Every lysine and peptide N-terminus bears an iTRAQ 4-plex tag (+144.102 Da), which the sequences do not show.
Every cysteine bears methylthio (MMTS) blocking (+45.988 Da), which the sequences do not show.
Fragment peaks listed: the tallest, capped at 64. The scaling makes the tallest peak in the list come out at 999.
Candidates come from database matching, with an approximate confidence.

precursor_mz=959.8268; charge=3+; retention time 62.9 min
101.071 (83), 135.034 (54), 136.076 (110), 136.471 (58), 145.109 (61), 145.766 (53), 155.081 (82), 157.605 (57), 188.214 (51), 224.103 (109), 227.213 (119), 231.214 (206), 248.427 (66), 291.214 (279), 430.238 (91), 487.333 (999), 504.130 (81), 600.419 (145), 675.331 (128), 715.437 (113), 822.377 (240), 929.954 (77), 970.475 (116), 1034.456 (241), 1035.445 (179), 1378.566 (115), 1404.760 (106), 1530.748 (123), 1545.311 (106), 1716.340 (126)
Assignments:
- 291.214: y1 +K
- 487.333: y3 +PV
- 600.419: y4 +I
- 715.437: y5 +D
- 430.238: b3 +DVA
- 675.331: b6 +SGT
- 822.377: b7 +M(ox)
- 1034.456: b9 +PD
- 155.081: internal-PG
- 145.109: tag ion
Hits: {"DVASGTM(ox)PDPGSLVASDTTSLDIPVK": "good"}
PTMs: oxidation on M7; Chemical formula: C117[13C]6H205N29[15N]2O45S; Calculated mass: 2876.4569 Da; Intensity explained: 54%; Cleavages seen: 8 of 25; Precursor neutral mass: 2876.459 Da; Order not shown by the fragments: D1-A3, S4-T6, P8-D9, P10-L21, P24-V25

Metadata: Organisms in this study: Triticum aestivum and Triticum turgidum subsp. durum. Protease used: trypsin. Recorded on Q Exactive HF.